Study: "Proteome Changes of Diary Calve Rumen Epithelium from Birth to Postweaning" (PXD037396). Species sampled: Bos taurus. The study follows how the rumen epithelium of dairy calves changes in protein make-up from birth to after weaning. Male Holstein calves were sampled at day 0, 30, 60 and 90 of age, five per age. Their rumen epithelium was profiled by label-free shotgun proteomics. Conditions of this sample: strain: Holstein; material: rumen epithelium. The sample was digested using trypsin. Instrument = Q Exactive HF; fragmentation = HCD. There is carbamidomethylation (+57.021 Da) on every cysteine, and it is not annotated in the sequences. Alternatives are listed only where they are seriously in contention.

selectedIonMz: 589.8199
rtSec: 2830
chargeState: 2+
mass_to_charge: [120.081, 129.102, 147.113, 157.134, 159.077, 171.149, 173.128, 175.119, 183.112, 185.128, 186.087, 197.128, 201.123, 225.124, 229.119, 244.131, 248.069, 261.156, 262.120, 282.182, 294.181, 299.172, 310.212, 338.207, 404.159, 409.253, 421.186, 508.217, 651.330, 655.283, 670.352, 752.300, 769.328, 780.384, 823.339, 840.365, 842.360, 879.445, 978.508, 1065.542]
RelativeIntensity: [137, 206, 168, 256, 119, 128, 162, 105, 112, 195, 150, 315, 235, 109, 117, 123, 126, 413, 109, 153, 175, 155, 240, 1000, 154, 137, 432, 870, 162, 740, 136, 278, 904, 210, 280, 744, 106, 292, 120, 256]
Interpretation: ISVVELEDFK
Probability correct: 99%
Mods: none | Chemical formula: C54H87N11O18 | Explained intensity: 22% | Backbone bonds with an ion: 7 of 9 | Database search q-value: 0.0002 | Source protein: Asporin (ASPN, Q3ZBN5) | Residues: 243-252 | Species: Bos taurus | Neutral mass: 1177.625 Da | Stretches of unproven order: L6-D8
Matched peaks:
147.113,y1
294.181,y2
651.330,y5
780.384,y6
879.445,y7
978.508,y8
1065.542,y9
201.123,b2
129.102,y1-H2O
183.112,b2-H2O
282.182,b3-H2O
173.128,a2
120.081,imm. F